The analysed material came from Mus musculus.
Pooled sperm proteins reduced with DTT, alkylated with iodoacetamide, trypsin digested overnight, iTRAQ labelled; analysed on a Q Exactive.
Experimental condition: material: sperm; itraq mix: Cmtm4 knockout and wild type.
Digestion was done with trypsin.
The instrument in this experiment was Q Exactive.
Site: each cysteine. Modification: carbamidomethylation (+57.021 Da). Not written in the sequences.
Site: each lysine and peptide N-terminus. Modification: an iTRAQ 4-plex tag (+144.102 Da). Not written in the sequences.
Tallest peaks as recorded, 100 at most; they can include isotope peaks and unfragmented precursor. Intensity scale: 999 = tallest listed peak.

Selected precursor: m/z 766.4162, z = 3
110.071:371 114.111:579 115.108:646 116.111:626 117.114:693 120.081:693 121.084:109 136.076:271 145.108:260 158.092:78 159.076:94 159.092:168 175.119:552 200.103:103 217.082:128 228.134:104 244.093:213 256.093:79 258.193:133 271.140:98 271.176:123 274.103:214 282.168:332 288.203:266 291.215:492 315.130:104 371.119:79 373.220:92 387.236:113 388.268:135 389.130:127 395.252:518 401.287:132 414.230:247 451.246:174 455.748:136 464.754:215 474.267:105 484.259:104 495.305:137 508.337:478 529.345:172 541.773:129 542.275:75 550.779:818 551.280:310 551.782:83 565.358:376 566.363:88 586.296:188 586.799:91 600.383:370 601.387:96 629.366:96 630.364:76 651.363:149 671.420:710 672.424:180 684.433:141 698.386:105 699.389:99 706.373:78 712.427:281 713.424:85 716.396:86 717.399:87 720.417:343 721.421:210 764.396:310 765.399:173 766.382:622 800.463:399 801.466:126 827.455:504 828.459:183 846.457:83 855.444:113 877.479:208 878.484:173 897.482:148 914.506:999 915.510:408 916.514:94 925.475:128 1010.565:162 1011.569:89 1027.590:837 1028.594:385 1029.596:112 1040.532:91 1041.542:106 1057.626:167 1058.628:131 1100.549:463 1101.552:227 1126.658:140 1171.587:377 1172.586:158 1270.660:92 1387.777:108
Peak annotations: y1 175.119 | y2 288.203 | y3 401.287 | y4 529.345 | y5 600.383 | y6 671.420 | y7 800.463 | y8 914.506 | y9 1027.590 | y10 1126.658 | b1 282.168 | b2 395.252 | b3 508.337 | b4 565.358 | b5 712.427 | b6 827.455 | b6(2+) 414.230 | b7(2+) 464.754 | b9 1100.549 | b9(2+) 550.779 | b10 1171.587 | b10(2+) 586.296 | b11 1270.660 | y1-17 158.092 | y2-17 271.176 | y8-17 897.482 | y9-17 1010.565 | b7-18(2+) 455.748 | b8-18(2+) 484.259 | b9-18(2+) 541.773 | a5 684.433 | int(TG) 159.076 | int(AQ) 200.103 | int(DT) 217.082 | int(LN) 228.134 | int(NE) 244.093 | int(DTG-18) 256.093 | int(AAQ) 271.140 | int(DTG) 274.103 | int(NEA) 315.130 | int(DTGD) 389.130 | immonium H 110.071 | immonium F 120.081 | intact tag 145.108 | tag reporter 114.111 | tag reporter 115.108 | tag reporter 116.111 | tag reporter 117.114 | immonium F 13C 121.084 | b9-18(2+) 13C 542.275 | b9(2+) 13C 551.280 | b9(2+) 13C2 551.782 | b4 13C 566.363 | b10(2+) 13C 586.799 | y5 13C 601.387 | y6 13C 672.424 | b5 13C 713.424 | y7 13C 801.466 | b6 13C 828.459 | y8 13C 915.510 | y8 13C2 916.514 | y9-17 13C 1011.569 | y9 13C 1028.594 | y9 13C2 1029.596 | b9 13C 1101.552 | b10 13C 1172.586
Match: HILGFDTGDAVLNEAAQILR
Estimated probability: 0.99
Runners-up: none in contention
Molecular formula: C99[13C]3H165N28[15N]O31; Calculated mass: 2296.2297 Da; Bonds covered: 18 of 19; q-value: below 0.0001; Source protein: RNA transcription, translation and transport factor protein (RTRAF, Q9CQE8); Observed mass: 2296.227 Da; Order taken from the database: G8-D9